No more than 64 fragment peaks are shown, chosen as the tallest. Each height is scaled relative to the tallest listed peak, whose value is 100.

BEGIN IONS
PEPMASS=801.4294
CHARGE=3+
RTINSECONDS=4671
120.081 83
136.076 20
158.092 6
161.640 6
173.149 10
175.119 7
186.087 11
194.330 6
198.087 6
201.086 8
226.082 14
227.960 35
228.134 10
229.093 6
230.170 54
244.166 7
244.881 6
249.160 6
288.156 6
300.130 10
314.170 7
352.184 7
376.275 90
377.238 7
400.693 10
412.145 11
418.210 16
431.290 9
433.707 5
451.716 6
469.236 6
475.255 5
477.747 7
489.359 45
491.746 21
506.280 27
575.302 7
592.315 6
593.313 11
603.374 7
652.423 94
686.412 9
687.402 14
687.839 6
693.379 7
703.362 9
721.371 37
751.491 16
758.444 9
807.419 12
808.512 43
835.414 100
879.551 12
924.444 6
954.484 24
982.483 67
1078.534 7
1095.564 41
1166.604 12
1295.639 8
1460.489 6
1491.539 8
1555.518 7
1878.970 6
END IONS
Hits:
  (+229.16)-FESQNFLAENNAGVYIK(+229.16) (high)
Mods: a TMT 6/10/11-plex tag on the N-terminus and a TMT 6/10/11-plex tag on K17
Theoretical neutral mass: 2401.2684 Da
Precursor mass error: -0.8 ppm
Intensity explained: 75%
Bond coverage: 15 of 16
Residues whose order the peaks leave open: none
Peaks accounted for:
y1 +K(+229.16)	376.28
y2 +I	489.36
y3 +Y	652.42
y4 +V	751.49
y5 +G	808.51
y6 +A	879.55
b1 +(+229.16)-F	377.24
b2 +E	506.28
b3 +S	593.31
b4 +Q	721.37
b5 +N	835.41
b6 +F	982.48
b7 +L	1095.56
b8 +A	1166.60
b9 +E	1295.64
b3-H2O	575.30
b4-H2O	703.36
b7-NH3	1078.53
a4	693.38
a5	807.42
a6	954.48
int. NA-CO	158.09
int. NA	186.09
int. AE	201.09
int. AGV	228.13
int. NN	229.09
int. NNA	300.13
int. LAE	314.17
immonium F	120.08
immonium Y	136.08
cleaved tag	230.17

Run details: The biological source of the sample is Drosophila melanogaster. The sample: material: embryos; time: 18-24 h after egg laying; extract: anti-HA immunoprecipitation; mixed conditions: BRWD3-HA IP and Oregon-R control IP, 3 replicates each. The digest was prepared with trypsin. Mass spectrometer: Orbitrap Fusion. Fragmentation method: HCD.